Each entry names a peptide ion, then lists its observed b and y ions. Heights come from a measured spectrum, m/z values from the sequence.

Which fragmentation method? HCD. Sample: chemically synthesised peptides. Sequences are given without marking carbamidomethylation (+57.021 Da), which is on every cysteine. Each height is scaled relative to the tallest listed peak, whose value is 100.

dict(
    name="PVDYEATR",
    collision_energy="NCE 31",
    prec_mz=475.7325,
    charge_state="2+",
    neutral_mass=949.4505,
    msms=[(175.119, 6, "y1"), (197.128, 24, "b2"), (276.167, 2, "y2"), (312.155, 16, "b3"), (320.158, 1, "y5^2"), (347.204, 9, "y3"), (475.219, 5, "b4"), (476.246, 30, "y4"), (604.261, 1, "b5"), (639.310, 27, "y5"), (675.298, 1, "b6"), (754.337, 100, "y6"), (853.405, 37, "y7")]
)

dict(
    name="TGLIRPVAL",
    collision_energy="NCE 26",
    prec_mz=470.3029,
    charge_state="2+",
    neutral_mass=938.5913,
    msms=[(132.102, 39, "y1"), (159.076, 28, "b2"), (203.139, 32, "y2"), (271.176, 1, "b5^2"), (272.160, 34, "b3"), (302.207, 1, "y3"), (319.703, 5, "b6^2"), (334.726, 1, "y6^2"), (369.237, 8, "b7^2"), (385.245, 3, "b4"), (391.268, 8, "y7^2"), (399.260, 12, "y4"), (404.756, 19, "b8^2"), (419.779, 1, "y8^2"), (541.346, 19, "b5"), (555.361, 50, "y5"), (638.398, 1, "b6"), (668.445, 100, "y6"), (737.467, 41, "b7"), (781.529, 38, "y7"), (808.504, 55, "b8"), (838.551, 32, "y8")]
)

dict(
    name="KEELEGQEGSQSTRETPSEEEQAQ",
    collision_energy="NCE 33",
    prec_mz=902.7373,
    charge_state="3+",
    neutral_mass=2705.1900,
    msms=[(147.076, 41, "y1"), (218.114, 33, "y2"), (258.145, 12, "b2"), (346.172, 7, "y3"), (407.701, 2, "b7^2"), (472.222, 4, "b8^2"), (500.271, 16, "b4"), (500.733, 4, "b9^2"), (608.278, 2, "b11^2"), (629.314, 31, "b5"), (651.794, 3, "b12^2"), (652.292, 2, "y11^2"), (686.336, 8, "b6"), (702.318, 1, "b13^2"), (746.332, 3, "y13^2"), (780.368, 12, "b14^2"), (814.394, 14, "b7"), (844.890, 19, "b15^2"), (895.414, 100, "b16^2"), (917.385, 4, "y8"), (943.437, 14, "b8"), (943.940, 4, "b17^2"), (987.456, 24, "b18^2"), (1000.458, 5, "b9"), (1018.432, 2, "y9"), (1051.977, 58, "b19^2"), (1087.490, 6, "b10"), (1116.499, 56, "b20^2"), (1160.512, 2, "y21^2"), (1181.020, 36, "b21^2"), (1215.549, 3, "b11"), (1245.049, 15, "b22^2"), (1280.568, 6, "b23^2"), (1289.555, 3, "y23^2")]
)